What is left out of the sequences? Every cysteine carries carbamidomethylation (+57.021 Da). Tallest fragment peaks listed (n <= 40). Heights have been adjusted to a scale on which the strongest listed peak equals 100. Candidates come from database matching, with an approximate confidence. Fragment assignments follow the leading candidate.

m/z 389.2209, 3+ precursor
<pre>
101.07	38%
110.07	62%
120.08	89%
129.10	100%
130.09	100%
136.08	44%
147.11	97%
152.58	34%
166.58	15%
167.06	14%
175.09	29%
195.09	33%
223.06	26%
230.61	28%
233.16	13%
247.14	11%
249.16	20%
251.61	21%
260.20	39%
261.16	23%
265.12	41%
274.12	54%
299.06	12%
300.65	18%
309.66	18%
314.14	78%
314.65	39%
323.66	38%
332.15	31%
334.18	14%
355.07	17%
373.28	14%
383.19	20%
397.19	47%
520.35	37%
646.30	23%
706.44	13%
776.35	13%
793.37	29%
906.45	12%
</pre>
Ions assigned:
129.10 y1-H2O
130.09 y1-NH3
147.11 y1
120.08 imm F
314.14 b3-H2O
110.07 imm H
274.12 b5 2+
397.19 b7 2+
265.12 b5-H2O 2+
314.65 b6-H2O 2+
260.20 y2
323.66 b6 2+
101.07 imm Q
520.35 y4
195.09 b2
332.15 b3
793.37 b7
230.61 b4 2+
646.30 b6
261.16 internal FL
166.58 b3 2+
334.18 internal SVF
373.28 y3
776.35 b7-NH3
233.16 internal FL-CO
706.44 y6
906.45 b8
247.14 internal VF
Shortlist:
#1 HGHQSVFLIK (0.99)
PTMs: none | Calculated monoisotopic mass: 1164.6404 Da | Error: +0.4 ppm | Measured neutral mass: 1164.641 Da

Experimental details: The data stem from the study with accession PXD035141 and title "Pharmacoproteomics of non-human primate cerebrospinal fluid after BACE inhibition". Organism of origin: Macaca mulatta. Sample conditions: material: cerebrospinal fluid. Enzymatic digestion was performed using trypsin. Acquired on Q Exactive with HCD.